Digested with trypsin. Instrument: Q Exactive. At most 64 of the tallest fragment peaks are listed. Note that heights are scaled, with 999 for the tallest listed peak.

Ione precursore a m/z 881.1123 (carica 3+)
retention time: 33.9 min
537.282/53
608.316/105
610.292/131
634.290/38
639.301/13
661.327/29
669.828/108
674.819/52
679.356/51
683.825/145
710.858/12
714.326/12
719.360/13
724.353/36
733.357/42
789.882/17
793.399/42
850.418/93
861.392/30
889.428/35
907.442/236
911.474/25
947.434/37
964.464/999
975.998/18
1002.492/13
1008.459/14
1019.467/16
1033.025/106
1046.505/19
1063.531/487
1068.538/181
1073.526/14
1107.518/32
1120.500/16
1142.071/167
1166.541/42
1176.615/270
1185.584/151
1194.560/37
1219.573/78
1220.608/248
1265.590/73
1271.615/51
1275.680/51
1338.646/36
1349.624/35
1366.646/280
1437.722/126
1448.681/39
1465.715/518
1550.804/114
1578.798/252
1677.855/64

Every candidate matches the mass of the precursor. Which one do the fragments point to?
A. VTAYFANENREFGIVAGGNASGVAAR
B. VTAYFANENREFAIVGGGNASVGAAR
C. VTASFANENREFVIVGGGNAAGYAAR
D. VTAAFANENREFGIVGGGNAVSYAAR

Option C, VTASFANENREFVIVGGGNAAGYAAR.

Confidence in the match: 0.99
Peaks accounted for:
537.282	y5
608.316	y6 +A
679.356	y7 +A
793.399	y8 +N
850.418	y9 +G
907.442	y10 +G
964.464	y11 +G
1063.531	y12 +V
1176.615	y13 +I
1275.680	y14 +V
911.474	y18^2
975.998	y19^2 +E
1033.025	y20^2 +N
1068.538	y21^2 +A
1142.071	y22^2 +F
1185.584	y23^2 +S
1271.615	y25^2 +TA
1219.573	b11
610.292	b11^2
1366.646	b12 +F
683.825	b12^2
1465.715	b13 +V
733.357	b13^2
1578.798	b14 +I
1677.855	b15 +V
947.434	y11-NH3
1046.505	y12-NH3
1349.624	b12-NH3
674.819	b12-H2O^2
1448.681	b13-NH3
724.353	b13-H2O^2
1338.646	a12
1437.722	a13
1550.804	a14